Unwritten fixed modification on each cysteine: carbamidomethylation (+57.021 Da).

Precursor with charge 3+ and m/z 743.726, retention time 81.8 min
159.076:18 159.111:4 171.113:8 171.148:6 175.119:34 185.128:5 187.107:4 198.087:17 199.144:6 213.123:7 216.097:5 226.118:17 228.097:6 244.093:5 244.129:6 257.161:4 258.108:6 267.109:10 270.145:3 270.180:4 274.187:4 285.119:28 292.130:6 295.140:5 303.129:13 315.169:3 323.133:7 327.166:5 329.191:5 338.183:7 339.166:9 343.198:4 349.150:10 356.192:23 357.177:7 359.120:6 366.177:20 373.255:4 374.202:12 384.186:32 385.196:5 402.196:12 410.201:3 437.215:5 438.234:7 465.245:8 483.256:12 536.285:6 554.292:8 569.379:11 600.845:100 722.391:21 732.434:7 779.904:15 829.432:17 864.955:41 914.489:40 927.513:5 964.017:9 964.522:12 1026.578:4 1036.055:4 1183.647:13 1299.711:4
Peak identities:
| m/z | ion |
|---|---|
| 175.119 | y1 |
| 274.187 | y2 |
| 373.255 | y3 |
| 569.379 | y5 |
| 732.434 | y6 |
| 600.845 | y10 2+ |
| 722.391 | y12 2+ |
| 779.904 | y13 2+ |
| 829.432 | y14 2+ |
| 864.955 | y15 2+ |
| 914.489 | y16 2+ |
| 964.017 | y17 2+ |
| 1036.055 | y19 2+ |
| 159.076 | b2 |
| 216.097 | b3 |
| 303.129 | b4 |
| 402.196 | b5 |
| 257.161 | y2-NH3 |
| 1183.647 | y10-NH3 |
| 198.087 | b3-H2O |
| 285.119 | b4-H2O |
| 384.186 | b5-H2O |
| 483.256 | b6-H2O |
| 554.292 | b7-H2O |
| 374.202 | a5 |
| 159.111 | internal SV-CO |
| 171.113 | internal VA |
| 171.148 | internal VV-CO |
| 187.107 | internal SV |
| 199.144 | internal VV |
| 226.118 | internal GSV-H2O |
| 244.093 | internal DQ |
| 244.129 | internal GSV |
| 270.180 | internal VVA |
| 343.198 | internal GSVV |
| 359.120 | internal DQD |
| 964.522 | y17 2+ iso1 |
Possible identities: {"GTGSVVAVDQDPNTRYPVVVR": "99%"}
Molecular formula: C96H157N29O32 | Calculated mass: 2228.1549 Da | Bonds covered: 14 of 20 | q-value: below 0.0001 | Measured neutral mass: 2228.156 Da | Order taken from the database: G1-T2, Q10-D11, P12-R15, P17-V18

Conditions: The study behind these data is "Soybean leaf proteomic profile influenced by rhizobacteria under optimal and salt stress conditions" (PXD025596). Derived from Glycine max. The protease used was trypsin. Mass spectrometer: Q Exactive HF.